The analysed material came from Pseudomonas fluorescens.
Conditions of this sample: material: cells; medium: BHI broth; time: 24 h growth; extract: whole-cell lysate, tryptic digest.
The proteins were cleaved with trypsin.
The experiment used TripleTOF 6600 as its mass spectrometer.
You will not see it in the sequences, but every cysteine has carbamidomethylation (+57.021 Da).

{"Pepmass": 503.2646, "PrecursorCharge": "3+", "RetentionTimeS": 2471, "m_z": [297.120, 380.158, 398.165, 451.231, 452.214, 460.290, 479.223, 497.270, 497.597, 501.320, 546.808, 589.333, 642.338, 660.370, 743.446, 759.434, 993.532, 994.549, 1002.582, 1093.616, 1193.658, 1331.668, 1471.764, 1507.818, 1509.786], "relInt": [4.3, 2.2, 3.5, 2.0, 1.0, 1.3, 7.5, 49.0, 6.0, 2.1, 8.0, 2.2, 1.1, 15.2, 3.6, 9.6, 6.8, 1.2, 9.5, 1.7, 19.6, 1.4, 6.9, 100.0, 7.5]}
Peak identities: 297.120 b_3-H2O; 398.165 b_4-H2O; 460.290 y_4; 497.270 y_9++; 546.808 y_10++; 589.333 y_5; 660.370 y_6; 759.434 y_7; 993.532 y_9; 1193.658 y_11
Assignment: EGQTVSFVAEKGQK (99%)
PTMs: none
Chemical formula: C65H106N18O23
Precursor mass error: +2.7 ppm
Explained intensity: 44%
Bonds covered: 7 of 13
Precursor neutral mass: 1506.772 Da